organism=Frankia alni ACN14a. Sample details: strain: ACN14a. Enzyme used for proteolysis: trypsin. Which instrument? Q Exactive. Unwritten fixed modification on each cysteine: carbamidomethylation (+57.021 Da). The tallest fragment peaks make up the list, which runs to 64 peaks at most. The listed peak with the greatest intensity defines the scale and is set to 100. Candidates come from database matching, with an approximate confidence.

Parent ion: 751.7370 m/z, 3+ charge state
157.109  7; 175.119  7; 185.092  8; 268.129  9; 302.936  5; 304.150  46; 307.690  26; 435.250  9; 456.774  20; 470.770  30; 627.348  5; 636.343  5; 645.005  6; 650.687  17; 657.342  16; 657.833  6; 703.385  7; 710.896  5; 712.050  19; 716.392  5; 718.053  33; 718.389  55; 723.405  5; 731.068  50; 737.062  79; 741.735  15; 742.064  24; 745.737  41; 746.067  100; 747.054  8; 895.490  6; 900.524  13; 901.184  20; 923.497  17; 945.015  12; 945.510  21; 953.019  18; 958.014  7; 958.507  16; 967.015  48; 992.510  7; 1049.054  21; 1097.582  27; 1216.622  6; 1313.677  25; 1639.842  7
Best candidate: RITSRPASAPPTARPTSTTPST [strong]
Calculated monoisotopic mass: 2252.1873 Da; Cleavages seen: 7 of 21; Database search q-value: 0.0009; Organism: Frankia alni; Neutral mass: 2252.189 Da; Stretches of unproven order: T3-R5, P6-S8, P11-T19, P20-T22
Ion assignments:
  746.07 precursor-NH3^3
  967.02 b19-NH3^2
  304.15 y3
  745.74 precursor-H2O^3
  470.77 b9^2
  307.69 b5^2
  1313.68 y13
  1049.05 y21^2
  923.50 b9-NH3
  657.34 y13^2
  435.25 b8^2
  185.09 internal PS
  992.51 y20^2
  1639.84 y17
  1216.62 y12
  723.41 b14-NH3^2